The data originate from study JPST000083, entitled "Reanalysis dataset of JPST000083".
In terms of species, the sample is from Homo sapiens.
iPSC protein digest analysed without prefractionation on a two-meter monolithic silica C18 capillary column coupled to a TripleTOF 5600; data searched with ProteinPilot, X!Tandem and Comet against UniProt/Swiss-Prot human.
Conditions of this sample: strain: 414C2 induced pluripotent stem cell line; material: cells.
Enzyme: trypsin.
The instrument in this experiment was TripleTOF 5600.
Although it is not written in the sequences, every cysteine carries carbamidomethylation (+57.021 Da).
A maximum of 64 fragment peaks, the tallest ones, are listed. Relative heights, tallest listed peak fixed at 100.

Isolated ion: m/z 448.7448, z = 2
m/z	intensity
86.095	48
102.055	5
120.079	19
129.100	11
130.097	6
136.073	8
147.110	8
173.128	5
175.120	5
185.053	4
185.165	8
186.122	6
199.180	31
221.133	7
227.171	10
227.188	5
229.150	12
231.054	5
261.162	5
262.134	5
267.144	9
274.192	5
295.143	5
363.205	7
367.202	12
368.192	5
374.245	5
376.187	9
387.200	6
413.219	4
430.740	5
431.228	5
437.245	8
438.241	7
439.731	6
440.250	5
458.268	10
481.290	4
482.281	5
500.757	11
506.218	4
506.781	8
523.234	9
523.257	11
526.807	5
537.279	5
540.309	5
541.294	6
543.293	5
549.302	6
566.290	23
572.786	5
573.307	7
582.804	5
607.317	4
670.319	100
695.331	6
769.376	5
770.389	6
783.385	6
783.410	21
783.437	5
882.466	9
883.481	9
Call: ILFFNDK
Reliability: 95%
PTMs: none | Chemical formula: C44H65N9O11 | Calculated mass: 895.4804 Da | Precursor mass error: -5.9 ppm | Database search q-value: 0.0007
Peak identities: {"imm L/I": 86.095, "imm F": 120.079, "y1+": 147.110, "a2+": 199.180, "int LF": 261.162, "y4++": 262.134, "b3+": 374.245, "y3+": 376.187, "y4-NH3+": 506.218, "y4+": 523.257, "y5+": 670.319, "y6+": 783.410}